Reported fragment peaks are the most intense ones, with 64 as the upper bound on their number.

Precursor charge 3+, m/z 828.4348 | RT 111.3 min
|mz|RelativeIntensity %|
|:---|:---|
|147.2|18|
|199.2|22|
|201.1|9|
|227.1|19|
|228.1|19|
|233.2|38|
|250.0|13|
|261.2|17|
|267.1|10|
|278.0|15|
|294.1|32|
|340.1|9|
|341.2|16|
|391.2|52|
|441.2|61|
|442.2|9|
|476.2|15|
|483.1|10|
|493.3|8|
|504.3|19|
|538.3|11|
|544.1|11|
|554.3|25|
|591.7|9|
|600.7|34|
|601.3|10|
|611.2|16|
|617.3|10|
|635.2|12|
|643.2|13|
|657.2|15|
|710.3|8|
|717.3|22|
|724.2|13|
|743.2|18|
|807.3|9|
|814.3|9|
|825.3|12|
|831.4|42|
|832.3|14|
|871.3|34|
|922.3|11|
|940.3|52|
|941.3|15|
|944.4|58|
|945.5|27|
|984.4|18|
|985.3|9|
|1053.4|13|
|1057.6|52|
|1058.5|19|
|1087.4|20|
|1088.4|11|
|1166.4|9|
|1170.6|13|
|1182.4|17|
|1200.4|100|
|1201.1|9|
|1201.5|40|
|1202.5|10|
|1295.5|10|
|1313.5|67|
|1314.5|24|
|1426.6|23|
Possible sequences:
  LFN(+0.98)DHDQLTDLILLNYIFFK (high, 90%)
Precursor mass error: +1.7 ppm | Cleavages seen: 14 of 19 | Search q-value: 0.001 | Observed mass: 2482.283 Da | Residues whose order the peaks leave open: L1-F2, N3-D6, T9-D10
Peak assignments: 147.2 (y(1)), 294.1 (y(2)), 441.2 (y(3)), 554.3 (y(4)), 717.3 (y(5)), 831.4 (y(6)), 944.4 (y(7)), 1057.6 (y(8)), 1170.6 (y(9)), 807.3 (y(13)^2), 261.2 (b(2)), 743.2 (b(6)), 871.3 (b(7)), 984.4 (b(8)), 1200.4 (b(10)), 600.7 (b(10)^2), 1313.5 (b(11)), 657.2 (b(11)^2), 1426.6 (b(12)), 814.3 (y(6)-NH3), 611.2 (b(5)-NH3), 1182.4 (b(10)-H2O), 591.7 (b(10)-H2O^2), 1295.5 (b(11)-H2O), 233.2 (a(2)), 442.2 (y(3)+i), 832.3 (y(6)+i), 945.5 (y(7)+i), 985.3 (b(8)+i), 1058.5 (y(8)+i), 1314.5 (b(11)+i)

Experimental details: Cleaved with trypsin. The peptide ions were fragmented by HCD. Fragment tolerance: 0.5 m/z.